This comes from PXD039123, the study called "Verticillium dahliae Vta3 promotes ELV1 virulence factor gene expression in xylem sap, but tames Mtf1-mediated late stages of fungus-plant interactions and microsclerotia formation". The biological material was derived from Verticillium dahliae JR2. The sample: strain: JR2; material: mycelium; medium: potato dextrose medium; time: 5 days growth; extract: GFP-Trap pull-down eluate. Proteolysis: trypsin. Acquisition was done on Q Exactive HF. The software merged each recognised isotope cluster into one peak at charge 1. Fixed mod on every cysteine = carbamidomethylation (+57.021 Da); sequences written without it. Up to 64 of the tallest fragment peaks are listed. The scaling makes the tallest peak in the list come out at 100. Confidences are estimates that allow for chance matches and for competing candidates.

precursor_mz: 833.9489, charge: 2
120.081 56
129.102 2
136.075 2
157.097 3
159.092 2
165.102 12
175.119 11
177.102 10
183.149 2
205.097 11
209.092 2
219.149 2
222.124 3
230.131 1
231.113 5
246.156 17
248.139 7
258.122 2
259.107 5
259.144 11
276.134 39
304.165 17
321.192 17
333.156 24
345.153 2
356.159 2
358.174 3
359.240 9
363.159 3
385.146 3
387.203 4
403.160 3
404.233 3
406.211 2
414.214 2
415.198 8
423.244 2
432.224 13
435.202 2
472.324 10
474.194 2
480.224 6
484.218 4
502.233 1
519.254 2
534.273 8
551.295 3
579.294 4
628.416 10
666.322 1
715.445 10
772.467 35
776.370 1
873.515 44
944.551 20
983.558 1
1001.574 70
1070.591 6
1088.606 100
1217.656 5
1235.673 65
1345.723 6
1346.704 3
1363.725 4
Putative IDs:
* VGFQFSGATGSGVLIAR, probability 99%
Modifications: none; Molecular formula: C75H119N21O22; Monoisotopic mass: 1665.8839 Da; Precursor mass error: -0.4 ppm; Share of listed intensity explained: 85%; Cleavages seen: 14 of 16; Source protein: Ysc84 actin-binding domain-containing protein (BJF96_g4041, A0A2J8C6X9); Position in protein: 310-326; Taxon: Verticillium dahliae; Precursor neutral mass: 1665.883 Da; Order taken from the database: V1-G2, G12-V13
Matched peaks: y12 (1088.606); y11 (1001.574); y13 (1235.673); imm(F) (120.081); y9 (873.515); int FQ (276.134); y8 (772.467); int GFQ (333.156); y10 (944.551); b3 (304.165); y2 (246.156); b4 (432.224); y1 (175.119); int GF (205.097); y4 (472.324); int GF-CO (177.102); y7 (715.445); y6 (628.416); y3 (359.240); b4-NH3 (415.198); int FQ-CO (248.139); y12-H2O (1070.591); int GFQF (480.224); y14-H2O (1345.723); y13-H2O (1217.656); y14 (1363.725); b5 (579.294); y14-NH3 (1346.704); a5 (551.295); b2 (157.097); a2 (129.102); b4-H2O (414.214); b8-H2O (776.370); b6 (666.322); y11-H2O (983.558)